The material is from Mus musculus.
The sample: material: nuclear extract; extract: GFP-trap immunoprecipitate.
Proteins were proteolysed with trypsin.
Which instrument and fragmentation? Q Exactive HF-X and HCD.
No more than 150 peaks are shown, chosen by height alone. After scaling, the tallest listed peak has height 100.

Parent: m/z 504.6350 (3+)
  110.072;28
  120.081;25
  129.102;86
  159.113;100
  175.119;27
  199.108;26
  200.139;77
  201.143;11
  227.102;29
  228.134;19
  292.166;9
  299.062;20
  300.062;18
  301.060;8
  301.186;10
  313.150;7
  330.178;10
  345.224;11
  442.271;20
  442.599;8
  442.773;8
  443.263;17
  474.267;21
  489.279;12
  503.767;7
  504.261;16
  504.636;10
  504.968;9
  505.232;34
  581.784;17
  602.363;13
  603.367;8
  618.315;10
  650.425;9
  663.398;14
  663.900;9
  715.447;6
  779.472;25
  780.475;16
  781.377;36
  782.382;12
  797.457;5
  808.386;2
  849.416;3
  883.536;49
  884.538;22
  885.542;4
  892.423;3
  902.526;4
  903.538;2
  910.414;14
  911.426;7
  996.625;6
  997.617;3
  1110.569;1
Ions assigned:
* 159.113 = a2
* 175.119 = y1
* 330.178 = int NSK
* 345.224 = y3
* 442.271 = y8++
* 442.599 = y12+++
* 442.773 = y8++ iso1
* 443.263 = int NSKI
* 474.267 = y4
* 504.636 = precursor+++
* 504.968 = precursor+++ iso1
* 602.363 = y5
* 603.367 = y5 iso1
* 663.398 = y12++
* 663.900 = y12++ iso1
* 715.447 = y6
* 797.457 = b8
* 883.536 = y8
* 884.538 = y8 iso1
* 885.542 = y8 iso2
* 996.625 = y9
Sequence: SVNSKIPALKEGLR
Est. probability: 99%
Mods: none | Molecular formula: C66H118N20O20 | Share of listed intensity explained: 38% | Bonds covered: 8 of 13 | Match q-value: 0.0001 | Protein's organism: Mus musculus | Order taken from the database: S1-V2, N3-K5, P7-A8, G12-L13